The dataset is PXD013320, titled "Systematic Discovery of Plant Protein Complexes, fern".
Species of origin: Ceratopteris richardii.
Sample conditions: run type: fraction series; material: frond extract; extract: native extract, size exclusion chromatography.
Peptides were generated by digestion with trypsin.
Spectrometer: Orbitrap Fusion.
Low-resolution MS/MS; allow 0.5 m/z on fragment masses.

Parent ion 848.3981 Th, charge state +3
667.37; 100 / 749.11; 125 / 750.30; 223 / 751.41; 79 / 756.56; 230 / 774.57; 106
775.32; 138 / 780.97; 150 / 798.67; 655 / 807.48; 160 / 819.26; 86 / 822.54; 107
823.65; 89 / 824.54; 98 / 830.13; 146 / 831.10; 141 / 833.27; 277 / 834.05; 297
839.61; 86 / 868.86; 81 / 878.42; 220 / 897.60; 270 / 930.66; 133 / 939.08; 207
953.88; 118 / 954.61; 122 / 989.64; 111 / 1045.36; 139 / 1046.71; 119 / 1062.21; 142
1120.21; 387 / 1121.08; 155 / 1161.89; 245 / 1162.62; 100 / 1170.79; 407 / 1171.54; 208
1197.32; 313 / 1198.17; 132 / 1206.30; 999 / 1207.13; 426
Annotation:
mz,ion
667.37,y7
868.86,y16²⁺
897.60,y17²⁺ +G
953.88,y18²⁺ +L
1062.21,y20²⁺ +SE
750.30,b7
807.48,b8 +G
878.42,b9 +A
939.08,b17²⁺
989.64,b18²⁺ +T
1046.71,b20²⁺ +GG
1120.21,b21²⁺ +F
1170.79,b22²⁺ +T
1206.30,b23²⁺ +A
1197.32,b23-H2O²⁺
751.41,b7 iso1
Interpretation: ADYASELGAPIIM(+15.99)HDYLTGGFTAN 0.90
PTMs: oxidation on M13
Molecular formula: C113H167N27O38S
Calculated monoisotopic mass: 2542.1686 Da
Mass error: +1.5 ppm
Explained intensity: 47%
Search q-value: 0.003
Neutral mass: 2542.172 Da
Cleavage: one end was not made by the enzyme